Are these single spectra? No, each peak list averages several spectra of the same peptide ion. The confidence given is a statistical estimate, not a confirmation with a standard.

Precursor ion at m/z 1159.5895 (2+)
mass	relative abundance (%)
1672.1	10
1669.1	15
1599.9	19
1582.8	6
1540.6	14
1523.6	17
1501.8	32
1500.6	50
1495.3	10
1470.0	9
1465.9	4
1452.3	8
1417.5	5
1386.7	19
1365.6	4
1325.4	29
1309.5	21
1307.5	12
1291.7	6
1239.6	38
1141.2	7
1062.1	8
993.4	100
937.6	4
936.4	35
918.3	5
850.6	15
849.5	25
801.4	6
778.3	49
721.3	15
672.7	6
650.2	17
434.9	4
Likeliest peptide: NWSLFAVNFFVGSAGASQLFR (confident)
Elemental formula: C110H156N28O28
Bonds covered: 10 of 20
Protein: Mitochondrial pyruvate carrier 2 (Mpc2, P38718)
Position in protein: 93-113
Species: Rattus norvegicus
Stretches of unproven order: N1-A6, F10-V11, S17-R21
Marked peaks:
* 650.2 = y5+
* 721.3 = y6+
* 778.3 = y7+
* 801.4 = b7-NH3+
* 849.5 = y8+
* 850.6 = y8+ M+1
* 918.3 = y9-H2O+
* 936.4 = y9+
* 937.6 = y9+ M+1
* 993.4 = y10+
* 1239.6 = y12+
* 1307.5 = b11-H2O+
* 1325.4 = b11+
* 1365.6 = b12-NH3+
* 1386.7 = y13+
* 1500.6 = y14+
* 1523.6 = b14-NH3+
* 1540.6 = b14+
* 1582.8 = y15-NH3+
* 1599.9 = y15+

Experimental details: This sample is of Rattus norvegicus origin. Peptides were fragmented with CID. Expect fragment mass errors of up to 0.5 m/z.